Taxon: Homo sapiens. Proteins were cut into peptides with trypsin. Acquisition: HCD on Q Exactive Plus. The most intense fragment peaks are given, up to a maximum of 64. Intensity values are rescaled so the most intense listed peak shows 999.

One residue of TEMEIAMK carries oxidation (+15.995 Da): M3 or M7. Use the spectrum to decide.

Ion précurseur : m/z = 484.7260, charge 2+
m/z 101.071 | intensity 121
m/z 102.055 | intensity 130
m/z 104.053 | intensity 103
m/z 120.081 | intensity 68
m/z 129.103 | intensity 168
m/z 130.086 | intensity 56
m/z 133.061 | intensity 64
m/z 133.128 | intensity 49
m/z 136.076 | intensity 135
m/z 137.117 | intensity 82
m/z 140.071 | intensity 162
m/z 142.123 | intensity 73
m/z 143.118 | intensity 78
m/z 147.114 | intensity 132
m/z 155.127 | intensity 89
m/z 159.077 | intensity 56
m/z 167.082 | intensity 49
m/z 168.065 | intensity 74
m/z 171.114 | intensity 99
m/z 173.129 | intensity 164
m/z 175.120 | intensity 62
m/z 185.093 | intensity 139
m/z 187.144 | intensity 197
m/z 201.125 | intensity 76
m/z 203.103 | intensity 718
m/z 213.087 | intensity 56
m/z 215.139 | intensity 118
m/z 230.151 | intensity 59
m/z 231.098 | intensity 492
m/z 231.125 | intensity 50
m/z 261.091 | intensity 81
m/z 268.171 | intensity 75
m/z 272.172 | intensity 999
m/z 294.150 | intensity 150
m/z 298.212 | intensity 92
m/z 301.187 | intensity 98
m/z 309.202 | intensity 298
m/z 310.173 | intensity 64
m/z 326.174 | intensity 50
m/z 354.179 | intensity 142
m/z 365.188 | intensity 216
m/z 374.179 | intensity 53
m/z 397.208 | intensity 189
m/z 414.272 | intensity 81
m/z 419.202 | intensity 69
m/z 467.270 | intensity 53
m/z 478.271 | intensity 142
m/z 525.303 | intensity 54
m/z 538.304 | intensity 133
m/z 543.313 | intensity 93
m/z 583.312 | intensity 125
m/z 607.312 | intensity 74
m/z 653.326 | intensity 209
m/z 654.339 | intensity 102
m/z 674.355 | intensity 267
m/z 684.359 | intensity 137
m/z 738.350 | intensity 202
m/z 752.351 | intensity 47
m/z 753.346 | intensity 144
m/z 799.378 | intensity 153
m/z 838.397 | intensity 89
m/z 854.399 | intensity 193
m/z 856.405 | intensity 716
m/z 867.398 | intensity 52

There is a fit between y2 at 294.150, y3 at 365.188 and y4 at 478.271 and M7, and none between y2 at 294.150, y3 at 365.188 and y4 at 478.271 and M3. The modification is located at M7, i.e. TEMEIAM(ox)K.

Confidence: 0.99
Assigned peaks: 203.103 [a2] | 231.098 [b2] | 674.355 [y6-64] | 365.188 [y3] | 738.350 [y6] | 129.103 [y1-18] | 294.150 [y2] | 478.271 [y4] | 147.114 [y1] | 102.055 [E immonium] | 104.053 [M immonium] | 301.187 [y3-64] | 543.313 [y5-64] | 414.272 [y4-64] | 607.312 [y5] | 230.151 [y2-64] | 130.086 [y1-17] | 213.087 [b2-18] | 374.179 [int MEI] | 867.398 [y7] | 231.125 [y4-17(2+)]